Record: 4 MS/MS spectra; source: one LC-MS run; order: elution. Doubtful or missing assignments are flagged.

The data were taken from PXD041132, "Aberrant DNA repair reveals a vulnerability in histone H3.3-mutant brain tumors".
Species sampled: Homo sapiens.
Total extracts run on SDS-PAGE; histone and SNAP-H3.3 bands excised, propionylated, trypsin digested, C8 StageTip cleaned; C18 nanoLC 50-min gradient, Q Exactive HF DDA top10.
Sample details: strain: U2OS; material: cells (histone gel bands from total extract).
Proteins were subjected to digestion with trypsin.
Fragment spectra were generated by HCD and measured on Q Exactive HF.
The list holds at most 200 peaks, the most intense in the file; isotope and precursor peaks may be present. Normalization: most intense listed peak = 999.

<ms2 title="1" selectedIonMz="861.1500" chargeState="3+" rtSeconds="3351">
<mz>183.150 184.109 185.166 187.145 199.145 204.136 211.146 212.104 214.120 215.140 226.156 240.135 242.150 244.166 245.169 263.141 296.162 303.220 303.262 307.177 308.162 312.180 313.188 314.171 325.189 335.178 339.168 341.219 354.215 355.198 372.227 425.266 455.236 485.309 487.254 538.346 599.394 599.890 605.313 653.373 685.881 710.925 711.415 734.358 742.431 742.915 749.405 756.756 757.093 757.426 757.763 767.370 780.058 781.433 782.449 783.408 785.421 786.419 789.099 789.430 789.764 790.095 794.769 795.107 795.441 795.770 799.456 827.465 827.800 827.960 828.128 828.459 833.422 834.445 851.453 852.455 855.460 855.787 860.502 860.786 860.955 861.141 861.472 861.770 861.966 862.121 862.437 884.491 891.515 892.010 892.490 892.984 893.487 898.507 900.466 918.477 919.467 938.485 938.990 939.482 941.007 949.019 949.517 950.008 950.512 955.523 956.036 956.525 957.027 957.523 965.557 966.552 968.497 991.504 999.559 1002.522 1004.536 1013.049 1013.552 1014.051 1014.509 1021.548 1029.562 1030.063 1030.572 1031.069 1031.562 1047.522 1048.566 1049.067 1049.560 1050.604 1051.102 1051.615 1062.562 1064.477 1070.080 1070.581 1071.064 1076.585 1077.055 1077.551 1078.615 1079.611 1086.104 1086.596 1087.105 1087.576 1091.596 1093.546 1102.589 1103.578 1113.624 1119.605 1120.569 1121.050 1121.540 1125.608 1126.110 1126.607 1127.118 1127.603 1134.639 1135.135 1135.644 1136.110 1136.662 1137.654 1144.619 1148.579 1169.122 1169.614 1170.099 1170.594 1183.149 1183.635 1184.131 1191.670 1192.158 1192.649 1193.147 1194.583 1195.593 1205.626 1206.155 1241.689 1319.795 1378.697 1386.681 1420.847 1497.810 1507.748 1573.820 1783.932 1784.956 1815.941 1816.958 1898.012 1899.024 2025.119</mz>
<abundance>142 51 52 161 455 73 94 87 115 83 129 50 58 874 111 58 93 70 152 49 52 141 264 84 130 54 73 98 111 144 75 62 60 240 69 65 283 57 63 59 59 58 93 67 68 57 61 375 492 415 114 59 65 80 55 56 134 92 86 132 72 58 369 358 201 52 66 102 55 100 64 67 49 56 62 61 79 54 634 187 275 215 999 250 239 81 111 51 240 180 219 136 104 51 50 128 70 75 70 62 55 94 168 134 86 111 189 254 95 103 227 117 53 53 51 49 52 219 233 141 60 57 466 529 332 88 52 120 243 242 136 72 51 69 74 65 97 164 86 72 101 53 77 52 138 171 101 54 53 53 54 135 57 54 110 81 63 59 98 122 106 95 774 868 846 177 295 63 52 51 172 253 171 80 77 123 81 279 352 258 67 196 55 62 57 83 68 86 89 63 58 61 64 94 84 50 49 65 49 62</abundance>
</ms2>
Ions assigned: 244.166 -> y2 | 1135.135 -> y19^2 13C | 1135.644 -> y19^2 13C2 | 1134.639 -> y19^2 | 1030.063 -> y17^2 13C | 757.093 -> y19^3 13C | 1029.562 -> y17^2 | 199.145 -> b2 | 757.426 -> y19^3 13C2 | 756.756 -> y19^3 | 794.769 -> y20^3 | 795.107 -> y20^3 13C | 1030.572 -> y17^2 13C2 | 1191.670 -> y20^2 | 313.188 -> b3 | 956.525 -> y9 13C | 1169.614 -> b20^2 13C | 1048.566 -> b18^2 | 1049.067 -> b18^2 13C | 891.515 -> y15^2 | 485.309 -> y4 | 795.441 -> y20^3 13C2 | 956.036 -> y16^2 | 892.010 -> y15^2 13C | 1169.122 -> b20^2 | 355.198 -> y3-NH3 | 1086.104 -> y18^2 | 1049.560 -> b18^2 13C2 | 785.421 -> y7 | 325.189 -> NPL internal | 226.156 -> y2-H2O | 1126.607 -> y19-NH3^2 13C | 757.763 -> y19^3 13C3 | 955.523 -> y9 | 354.215 -> y3-H2O | 245.169 -> y2 13C | 1127.118 -> y19-NH3^2 13C2 | 957.523 -> y9 13C2 | 827.465 -> y14^2 | 827.960 -> y14^2 13C | 1126.110 -> y19-NH3^2 | 296.162 -> b3-NH3 | 786.419 -> y7 13C | 1031.069 -> y17^2 13C3 | 781.433 -> b7-H2O | 1183.149 -> y20-NH3^2 | 372.227 -> y3 | 938.485 -> y9-NH3 | 487.254 -> PLFE internal | 828.459 -> y21^3 13C2 | 828.128 -> y21^3 13C | 939.482 -> y9-NH3 13C | 749.405 -> y13^2 | 1125.608 -> y19-H2O^2 | 653.373 -> b6-NH3 | 1497.810 -> y13 | 827.800 -> y21^3 | 1102.589 -> y10 | 795.770 -> y20^3 13C3 | 898.507 -> y8
Putative IDs:
- VVNPLFEKRPK(prop)NFGIGQDIQPK at M+1: likely
- VVNPLFEK(prop)RPKNFGIGQDIQPK at M+1: long shot
The fragments leave the site open.

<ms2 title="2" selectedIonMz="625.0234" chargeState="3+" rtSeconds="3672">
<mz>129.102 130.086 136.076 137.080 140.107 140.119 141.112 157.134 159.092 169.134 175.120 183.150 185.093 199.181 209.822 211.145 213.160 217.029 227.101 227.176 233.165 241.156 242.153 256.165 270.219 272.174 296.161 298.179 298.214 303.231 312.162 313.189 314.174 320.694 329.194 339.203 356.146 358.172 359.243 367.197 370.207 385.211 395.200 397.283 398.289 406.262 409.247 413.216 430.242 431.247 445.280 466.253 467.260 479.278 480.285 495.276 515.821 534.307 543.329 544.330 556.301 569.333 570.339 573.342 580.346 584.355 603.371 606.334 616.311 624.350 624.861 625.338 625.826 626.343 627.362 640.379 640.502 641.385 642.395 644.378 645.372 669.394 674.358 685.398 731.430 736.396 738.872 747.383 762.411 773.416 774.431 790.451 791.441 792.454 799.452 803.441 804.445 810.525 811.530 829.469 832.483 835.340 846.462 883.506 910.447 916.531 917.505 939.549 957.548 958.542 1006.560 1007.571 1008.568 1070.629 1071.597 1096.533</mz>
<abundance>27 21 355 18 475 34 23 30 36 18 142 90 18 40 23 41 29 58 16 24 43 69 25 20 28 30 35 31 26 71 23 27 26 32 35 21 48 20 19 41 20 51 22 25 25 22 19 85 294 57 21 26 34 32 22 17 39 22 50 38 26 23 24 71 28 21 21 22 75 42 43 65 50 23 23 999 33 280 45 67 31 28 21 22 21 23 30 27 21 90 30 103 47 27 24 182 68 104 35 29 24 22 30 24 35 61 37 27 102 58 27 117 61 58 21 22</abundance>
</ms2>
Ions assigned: 640.379 -> y6 | 136.076 -> Y immonium | 430.242 -> y4 | 641.385 -> y6 13C | 803.441 -> y7 | 175.120 -> y1 | 957.548 -> b7 | 183.150 -> PL-CO internal | 773.416 -> b6 | 413.216 -> y4-NH3 | 573.342 -> b4 | 804.445 -> y7 13C | 644.378 -> b5 | 916.531 -> y8 | 1070.629 -> b8 | 431.247 -> y4 13C | 385.211 -> K(prop)AE internal | 543.329 -> y5 | 233.165 -> a2 | 211.145 -> PL internal | 367.197 -> K(prop)AE-H2O internal | 296.161 -> EK(prop)-H2O internal | 320.694 -> y6^2 | 479.278 -> b7^2 | 298.179 -> LPS internal | 270.219 -> K(prop)L-CO internal | 313.189 -> QK(prop) internal | 298.214 -> K(prop)L internal | 314.174 -> EK(prop) internal | 242.153 -> LQ internal | 569.333 -> K(prop)AEK(prop) internal | 256.165 -> K(prop)A internal | 185.093 -> PS internal | 137.080 -> Y immonium 13C
Putative IDs:
- FLQK(prop)AEK(prop)LYPLPSAR: likely

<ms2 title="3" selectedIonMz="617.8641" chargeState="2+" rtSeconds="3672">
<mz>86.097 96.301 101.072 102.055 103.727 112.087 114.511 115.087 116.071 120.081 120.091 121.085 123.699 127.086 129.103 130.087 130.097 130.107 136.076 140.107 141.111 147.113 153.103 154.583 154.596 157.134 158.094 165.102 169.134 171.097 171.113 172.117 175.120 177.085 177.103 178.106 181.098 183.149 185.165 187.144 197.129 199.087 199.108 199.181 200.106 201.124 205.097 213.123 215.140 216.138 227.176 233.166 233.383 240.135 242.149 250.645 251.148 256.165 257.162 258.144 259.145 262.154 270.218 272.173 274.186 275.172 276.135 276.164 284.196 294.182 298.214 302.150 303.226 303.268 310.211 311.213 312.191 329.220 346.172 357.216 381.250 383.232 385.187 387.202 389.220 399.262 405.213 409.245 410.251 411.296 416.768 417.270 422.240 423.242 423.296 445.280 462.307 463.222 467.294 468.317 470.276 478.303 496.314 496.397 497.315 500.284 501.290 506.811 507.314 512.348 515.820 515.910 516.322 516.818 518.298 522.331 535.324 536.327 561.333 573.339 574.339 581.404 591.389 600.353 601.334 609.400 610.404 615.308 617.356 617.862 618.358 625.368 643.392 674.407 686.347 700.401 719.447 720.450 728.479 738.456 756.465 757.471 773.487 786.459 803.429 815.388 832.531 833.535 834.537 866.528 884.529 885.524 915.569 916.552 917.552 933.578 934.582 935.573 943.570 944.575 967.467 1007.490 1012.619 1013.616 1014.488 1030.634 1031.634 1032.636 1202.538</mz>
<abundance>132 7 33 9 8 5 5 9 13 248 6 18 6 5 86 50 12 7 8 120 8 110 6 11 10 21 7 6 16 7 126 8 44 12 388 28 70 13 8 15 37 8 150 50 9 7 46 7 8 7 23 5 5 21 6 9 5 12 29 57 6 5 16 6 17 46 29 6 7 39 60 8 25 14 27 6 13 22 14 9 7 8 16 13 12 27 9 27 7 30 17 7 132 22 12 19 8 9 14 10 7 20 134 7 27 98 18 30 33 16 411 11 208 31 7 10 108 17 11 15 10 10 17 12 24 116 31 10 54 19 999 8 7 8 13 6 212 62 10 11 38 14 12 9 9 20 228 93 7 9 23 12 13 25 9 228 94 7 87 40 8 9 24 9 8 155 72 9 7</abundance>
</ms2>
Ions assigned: 515.820 -> y8^2 | 177.103 -> a2 | 120.081 -> F immonium | 832.531 -> y6 | 933.578 -> y7 | 719.447 -> y5 | 516.322 -> y8^2 13C | 1030.634 -> y8 | 199.108 -> PT internal | 496.314 -> PTIK(prop) internal | 86.097 -> L/I immonium | 422.240 -> y3 | 171.113 -> PT-CO internal | 609.400 -> PTIK(prop)I internal | 147.113 -> y1 | 535.324 -> y4 | 934.582 -> y7 13C | 833.535 -> y6 13C | 129.103 -> y1-H2O | 1031.634 -> y8 13C | 181.098 -> PT-H2O internal | 720.450 -> y5 13C | 298.214 -> IK(prop) internal | 258.144 -> y2-NH3 | 130.087 -> y1-NH3 | 205.097 -> b2 | 275.172 -> y2 | 294.182 -> PTI-H2O internal | 756.465 -> PTIK(prop)IF internal | 197.129 -> TI-H2O internal | 507.314 -> y8-H2O^2 13C | 101.072 -> Q immonium | 610.404 -> PTIK(prop)I internal 13C | 506.811 -> y8-H2O^2 | 411.296 -> IK(prop)I internal | 276.135 -> FQ internal | 257.162 -> y2-H2O | 178.106 -> a2 13C | 497.315 -> PTIK(prop) internal 13C | 399.262 -> TIK(prop) internal | 916.552 -> y7-NH3 | 1012.619 -> y8-H2O | 423.242 -> y3 13C | 445.280 -> K(prop)IF internal | 617.862 -> precursor^2 | 121.085 -> F immonium 13C | 416.768 -> y6^2 | 536.327 -> y4 13C | 270.218 -> IK(prop)-CO internal | 512.348 -> TIK(prop)I internal | 385.187 -> b4-H2O | 573.339 -> K(prop)IFQ internal | 187.144 -> TI-CO internal | 467.294 -> y7^2 | 757.471 -> PTIK(prop)IF internal 13C | 915.569 -> y7-H2O | 312.191 -> PTI internal | 389.220 -> IFQ internal | 574.339 -> K(prop)IFQ internal 13C | 405.213 -> y3-NH3 | 917.552 -> y7-NH3 13C | 1013.616 -> y8-H2O 13C | 1032.636 -> y8 13C2 | 302.150 -> b3 | 215.140 -> TI internal | 172.117 -> PT-CO internal 13C | 518.298 -> y4-NH3 | 834.537 -> y6 13C2 | 381.250 -> TIK(prop)-H2O internal | 417.270 -> y6^2 13C | 130.107 -> y1-H2O 13C | 700.401 -> b6 | 259.145 -> y2-NH3 13C
Putative IDs:
- GFPTIK(prop)IFQK: very likely

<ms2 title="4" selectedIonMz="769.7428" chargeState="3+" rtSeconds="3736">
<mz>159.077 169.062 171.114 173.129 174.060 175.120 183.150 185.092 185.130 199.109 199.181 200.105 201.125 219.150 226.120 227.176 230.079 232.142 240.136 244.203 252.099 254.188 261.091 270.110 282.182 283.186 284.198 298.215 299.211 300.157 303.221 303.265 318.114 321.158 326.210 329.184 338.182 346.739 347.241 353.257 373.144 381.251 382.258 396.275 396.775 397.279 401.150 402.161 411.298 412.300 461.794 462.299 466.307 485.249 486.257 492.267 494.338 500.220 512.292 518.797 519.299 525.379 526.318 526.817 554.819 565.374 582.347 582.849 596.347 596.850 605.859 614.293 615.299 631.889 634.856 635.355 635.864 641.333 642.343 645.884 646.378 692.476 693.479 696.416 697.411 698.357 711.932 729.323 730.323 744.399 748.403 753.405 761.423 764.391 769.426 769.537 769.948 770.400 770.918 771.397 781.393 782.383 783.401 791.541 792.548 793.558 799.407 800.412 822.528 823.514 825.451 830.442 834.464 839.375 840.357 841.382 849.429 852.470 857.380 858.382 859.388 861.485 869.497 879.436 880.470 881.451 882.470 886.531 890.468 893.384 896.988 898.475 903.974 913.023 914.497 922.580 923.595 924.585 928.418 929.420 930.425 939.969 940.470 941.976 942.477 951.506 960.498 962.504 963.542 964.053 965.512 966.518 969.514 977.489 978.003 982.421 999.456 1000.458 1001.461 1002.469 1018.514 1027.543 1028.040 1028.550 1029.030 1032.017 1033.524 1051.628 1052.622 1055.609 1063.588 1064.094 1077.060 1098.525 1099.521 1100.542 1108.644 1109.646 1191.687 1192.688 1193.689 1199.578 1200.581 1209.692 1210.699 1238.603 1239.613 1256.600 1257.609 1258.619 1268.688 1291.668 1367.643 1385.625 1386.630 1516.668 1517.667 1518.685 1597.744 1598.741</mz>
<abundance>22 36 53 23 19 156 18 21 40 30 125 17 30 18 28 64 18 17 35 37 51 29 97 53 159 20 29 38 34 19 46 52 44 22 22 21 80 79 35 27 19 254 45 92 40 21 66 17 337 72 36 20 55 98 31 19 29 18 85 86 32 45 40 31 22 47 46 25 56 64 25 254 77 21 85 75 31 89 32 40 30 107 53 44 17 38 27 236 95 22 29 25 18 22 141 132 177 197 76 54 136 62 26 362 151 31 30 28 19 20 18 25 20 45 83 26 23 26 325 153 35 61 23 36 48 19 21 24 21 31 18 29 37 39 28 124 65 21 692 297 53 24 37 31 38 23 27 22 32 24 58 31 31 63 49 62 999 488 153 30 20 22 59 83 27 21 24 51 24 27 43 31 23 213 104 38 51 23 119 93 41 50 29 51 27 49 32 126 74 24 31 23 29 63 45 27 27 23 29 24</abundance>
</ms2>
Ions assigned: 999.456 -> y8 | 928.418 -> y7 | 1000.458 -> y8 13C | 791.541 -> b6 | 411.298 -> b3 | 857.380 -> y6 | 929.420 -> y7 13C | 381.251 -> PK(prop)V internal | 614.293 -> y4 | 729.323 -> y5 | 1098.525 -> y9 | 282.182 -> K(prop)P internal | 175.120 -> y1 | 1001.461 -> y8 13C2 | 858.382 -> y6 13C | 792.548 -> b6 13C | 1256.600 -> y11 | 199.181 -> a2 | 922.580 -> b7 | 1191.687 -> b10-H2O | 692.476 -> b5 | 1099.521 -> y9 13C | 485.249 -> y3 | 261.091 -> ME internal | 730.323 -> y5 13C | 1192.688 -> b10-H2O 13C | 396.275 -> b6^2 | 641.333 -> PK(prop)VME internal | 512.292 -> PK(prop)VM internal | 840.357 -> y6-NH3 | 338.182 -> y2 | 346.739 -> b5^2 | 615.299 -> y4 13C | 1257.609 -> y11 13C | 412.300 -> b3 13C | 227.176 -> b2 | 596.850 -> b10-H2O^2 13C | 1385.625 -> y12 | 982.421 -> y8-NH3 | 596.347 -> b10-H2O^2 | 466.307 -> K(prop)PK(prop) internal | 930.425 -> y7 13C2 | 693.479 -> b5 13C | 171.114 -> VA internal | 1051.628 -> b8 | 1209.692 -> b10 | 1108.644 -> b9 | 1199.578 -> y10 | 565.374 -> K(prop)PK(prop)V internal | 1386.630 -> y12 13C | 839.375 -> y6-H2O | 382.258 -> PK(prop)V internal 13C | 318.114 -> MEG internal | 1193.689 -> b10-H2O 13C2 | 396.775 -> b6^2 13C | 645.884 -> b11-H2O^2 | 526.318 -> b8^2 | 298.215 -> IK(prop) internal | 698.357 -> PK(prop)VMEG internal | 940.470 -> y16-H2O^2 13C | 461.794 -> b7^2 | 347.241 -> b5^2 13C | 859.388 -> y6 13C2 | 526.817 -> b8^2 13C | 793.558 -> b6 13C2 | 201.125 -> TV internal | 1002.469 -> y8 13C3 | 284.198 -> K(prop)V internal | 254.188 -> K(prop)P-CO internal | 1597.744 -> y14-H2O | 1200.581 -> y10 13C | 1517.667 -> y13 13C | 1516.668 -> y13 | 1210.699 -> b10 13C | 1258.619 -> y11 13C2 | 1598.741 -> y14-H2O 13C | 1052.622 -> b8 13C | 939.969 -> y16-H2O^2 | 173.129 -> TV-CO internal | 1109.646 -> b9 13C | 321.158 -> y2-NH3 | 159.077 -> GT internal | 397.279 -> b6^2 13C2 | 329.184 -> GTVA internal | 1032.017 -> y17-H2O^2 | 462.299 -> b7^2 13C | 283.186 -> K(prop)P internal 13C | 200.105 -> AQ internal
Putative IDs:
- LIK(prop)PK(prop)VMEGTVAAQDEFYR: very likely